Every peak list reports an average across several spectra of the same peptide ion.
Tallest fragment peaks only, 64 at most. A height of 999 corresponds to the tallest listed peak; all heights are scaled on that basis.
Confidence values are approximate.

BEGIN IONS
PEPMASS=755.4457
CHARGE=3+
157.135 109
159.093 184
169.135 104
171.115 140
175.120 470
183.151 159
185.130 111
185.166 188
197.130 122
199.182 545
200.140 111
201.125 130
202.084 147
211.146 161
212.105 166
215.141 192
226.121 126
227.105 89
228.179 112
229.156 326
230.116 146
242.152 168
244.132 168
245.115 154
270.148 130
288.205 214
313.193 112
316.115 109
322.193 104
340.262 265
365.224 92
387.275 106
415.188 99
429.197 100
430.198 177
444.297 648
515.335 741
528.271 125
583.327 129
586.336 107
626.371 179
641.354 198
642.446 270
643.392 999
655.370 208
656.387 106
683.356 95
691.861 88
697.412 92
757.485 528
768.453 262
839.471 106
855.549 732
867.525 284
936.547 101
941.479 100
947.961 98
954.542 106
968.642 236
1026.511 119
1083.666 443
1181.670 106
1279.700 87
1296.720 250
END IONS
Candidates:
1. LLILDEAVSNLDLVLQAGVIR	confident
Formula: C102H178N26O31
Bond coverage: 13 of 20
Protein match: Nickel import ATP-binding protein NikE (nikE, P33594)
Organism: Escherichia coli
Explained peaks:
* 171.115 = internal AV
* 175.120 = y1
* 199.182 = a2
* 202.084 = internal SN
* 242.152 = internal LQ
* 288.205 = y2
* 313.193 = internal LQA
* 316.115 = internal DEA
* 340.262 = b3
* 387.275 = y3
* 415.188 = internal DEAV
* 429.197 = internal LDEA
* 430.198 = internal SNLD
* 444.297 = y4
* 515.335 = y5
* 626.371 = y6-NH3
* 643.392 = y6
* 697.412 = b6
* 768.453 = b7
* 855.549 = y8
* 867.525 = b8
* 936.547 = b9-H2O
* 968.642 = y9
* 1083.666 = y10
* 1181.670 = b11
* 1279.700 = b12-NH3
* 1296.720 = b12

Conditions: Source species: Escherichia coli. Precursor fragmentation: HCD.